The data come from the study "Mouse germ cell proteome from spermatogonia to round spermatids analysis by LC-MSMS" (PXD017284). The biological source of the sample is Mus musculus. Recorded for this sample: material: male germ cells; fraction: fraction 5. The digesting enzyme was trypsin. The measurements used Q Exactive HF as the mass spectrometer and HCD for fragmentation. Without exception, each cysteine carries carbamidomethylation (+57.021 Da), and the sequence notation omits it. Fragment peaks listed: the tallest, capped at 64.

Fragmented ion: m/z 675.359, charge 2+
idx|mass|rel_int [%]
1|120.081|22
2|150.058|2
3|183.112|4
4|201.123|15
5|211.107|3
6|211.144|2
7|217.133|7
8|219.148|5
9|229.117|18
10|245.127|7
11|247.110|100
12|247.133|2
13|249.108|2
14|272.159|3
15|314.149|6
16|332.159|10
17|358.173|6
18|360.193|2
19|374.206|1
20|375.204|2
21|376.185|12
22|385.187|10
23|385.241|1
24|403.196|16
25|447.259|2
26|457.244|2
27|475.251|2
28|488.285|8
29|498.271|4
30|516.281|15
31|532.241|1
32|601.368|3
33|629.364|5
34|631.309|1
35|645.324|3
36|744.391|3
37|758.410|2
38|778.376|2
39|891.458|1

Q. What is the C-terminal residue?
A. Methionine [M].

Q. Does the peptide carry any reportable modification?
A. No, there is none to report.

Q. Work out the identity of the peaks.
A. y1 +M = 150.06, y2 +P = 247.11, y3 +L = 360.19, b2 +EV = 229.12, b3 +F = 376.19, b4 +V = 475.25, b2-H2O = 211.11, b3-H2O = 358.17, b4-H2O = 457.24, a2 = 201.12, a4 = 447.26, LP internal = 211.14, PF-CO internal = 217.13, PF internal = 245.13, SAL internal = 272.16, PFS-H2O internal = 314.15, PFS internal = 332.16, SALL internal = 385.24, PFSA internal = 403.20, PFSAL internal = 516.28, PFSALL internal = 629.36, Imm-F = 120.08

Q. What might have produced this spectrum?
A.
- EVFVPFSALLPM - 99%

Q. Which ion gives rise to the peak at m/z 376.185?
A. At m/z 376.185: b3, corresponding to the first 3 residues (EVF), charge 1+.

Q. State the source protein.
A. Inositol-3-phosphate synthase 1 (Isyna1, Q9JHU9), residues 118 to 129.